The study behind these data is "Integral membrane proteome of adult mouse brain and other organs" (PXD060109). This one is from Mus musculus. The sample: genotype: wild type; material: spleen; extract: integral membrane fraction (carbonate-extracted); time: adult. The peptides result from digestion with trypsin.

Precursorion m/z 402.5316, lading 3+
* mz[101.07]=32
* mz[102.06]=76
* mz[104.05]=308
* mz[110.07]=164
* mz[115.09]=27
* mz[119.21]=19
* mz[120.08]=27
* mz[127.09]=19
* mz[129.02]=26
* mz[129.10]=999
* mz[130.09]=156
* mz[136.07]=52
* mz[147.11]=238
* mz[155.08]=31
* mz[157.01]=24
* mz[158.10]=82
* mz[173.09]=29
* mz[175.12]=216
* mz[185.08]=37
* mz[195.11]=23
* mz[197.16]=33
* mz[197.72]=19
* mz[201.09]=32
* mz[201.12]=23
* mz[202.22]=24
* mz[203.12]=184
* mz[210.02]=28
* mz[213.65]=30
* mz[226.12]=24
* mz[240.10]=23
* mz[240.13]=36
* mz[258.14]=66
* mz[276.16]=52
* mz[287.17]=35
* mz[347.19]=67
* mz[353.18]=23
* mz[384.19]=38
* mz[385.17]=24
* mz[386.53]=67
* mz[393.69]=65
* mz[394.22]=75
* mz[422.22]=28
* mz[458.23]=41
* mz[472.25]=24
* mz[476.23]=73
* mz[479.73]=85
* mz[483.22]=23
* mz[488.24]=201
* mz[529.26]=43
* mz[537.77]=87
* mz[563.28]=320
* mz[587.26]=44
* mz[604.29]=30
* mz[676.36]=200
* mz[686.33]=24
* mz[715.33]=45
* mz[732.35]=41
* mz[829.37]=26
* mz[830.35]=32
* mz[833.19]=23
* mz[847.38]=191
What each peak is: {"147.11": "y1", "276.16": "y2", "347.19": "y3", "476.23": "y4", "604.29": "y5", "732.35": "y6", "847.38": "y7", "488.24": "y8(2+)", "537.77": "y9(2+)", "129.10": "y1-H2O", "130.09": "y1-NH3", "258.14": "y2-H2O", "458.23": "y4-H2O", "587.26": "y5-NH3", "715.33": "y6-NH3", "829.37": "y7-H2O", "830.35": "y7-NH3", "479.73": "y8-NH3(2+)", "529.26": "y9-NH3(2+)", "203.12": "a2", "101.07": "imm. Q", "102.06": "imm. E", "104.05": "imm. M"}
Candidate peptides: {"MVKDQQEAEK": "99%"}
Modifications: none; Molecular formula: C49H84N14O19S; Intensity explained: 61%; Source protein: Cytoplasmic dynein 1 heavy chain 1 (Dync1h1, Q9JHU4); Species: Mus musculus